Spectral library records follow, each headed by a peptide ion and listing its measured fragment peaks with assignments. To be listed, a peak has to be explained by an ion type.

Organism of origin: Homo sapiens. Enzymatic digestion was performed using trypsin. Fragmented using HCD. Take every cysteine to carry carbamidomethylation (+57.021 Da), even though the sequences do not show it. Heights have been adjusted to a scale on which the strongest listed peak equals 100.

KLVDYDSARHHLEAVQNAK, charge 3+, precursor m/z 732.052
picco 101.072 int. 9 (Imm-Q)
picco 101.108 int. 5 (a1)
picco 102.056 int. 4 (Imm-E)
picco 110.072 int. 18 (Imm-H)
picco 129.102 int. 100 (y1-H2O)
picco 130.087 int. 12 (y1-NH3)
picco 136.076 int. 10 (Imm-Y)
picco 147.113 int. 15 (y1)
picco 218.150 int. 8 (y2)
picco 224.176 int. 7 (b2-H2O)
picco 225.160 int. 4 (b2-NH3)
picco 228.134 int. 2 (int VQ)
picco 242.186 int. 5 (b2)
picco 243.109 int. 4 (int QN)
picco 251.151 int. 2 (int HL)
picco 315.167 int. 5 (y3-NH3)
picco 323.244 int. 4 (b3-H2O)
picco 332.193 int. 11 (y3)
picco 341.257 int. 3 (b3)
picco 443.226 int. 6 (y4-NH3)
picco 456.283 int. 4 (b4)
picco 460.251 int. 6 (y4)
picco 559.321 int. 3 (y5)
picco 630.353 int. 5 (y6)
picco 759.394 int. 6 (y7)
picco 782.891 int. 5 (b13++)
picco 818.416 int. 2 (b14++)
picco 861.426 int. 4 (y15-NH3++)
picco 867.936 int. 2 (b15++)
picco 869.927 int. 6 (y15++)
picco 872.482 int. 5 (y8)
picco 927.448 int. 6 (y16++)
picco 976.977 int. 7 (y17++)
picco 977.481 int. 11 (y17++ isotope)
picco 1033.519 int. 5 (y18++)
Confidence: confident, 99%

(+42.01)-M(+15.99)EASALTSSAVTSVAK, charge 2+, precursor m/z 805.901
picco 102.055 int. 12 (Imm-E)
picco 129.102 int. 32 (y1-H2O)
picco 147.112 int. 25 (y1)
picco 190.053 int. 100 (b1)
picco 201.123 int. 24 (y2-NH3)
picco 218.149 int. 14 (y2)
picco 255.096 int. 11 (b2-CH4SO)
picco 319.095 int. 87 (b2)
picco 390.132 int. 93 (b3)
picco 404.250 int. 12 (y4)
picco 459.153 int. 30 (b4-H2O)
picco 477.163 int. 16 (b4)
picco 505.296 int. 24 (y5)
picco 530.191 int. 52 (b5-H2O)
picco 548.202 int. 19 (b5)
picco 604.365 int. 11 (y6)
picco 661.285 int. 10 (b6)
picco 675.400 int. 12 (y7)
picco 762.436 int. 22 (y8)
picco 849.464 int. 39 (y9)
picco 950.512 int. 66 (y10)
picco 1046.570 int. 29 (y11-NH3)
picco 1063.598 int. 33 (y11)
picco 1134.631 int. 26 (y12)
picco 1221.672 int. 28 (y13)
Confidence: confident, 99%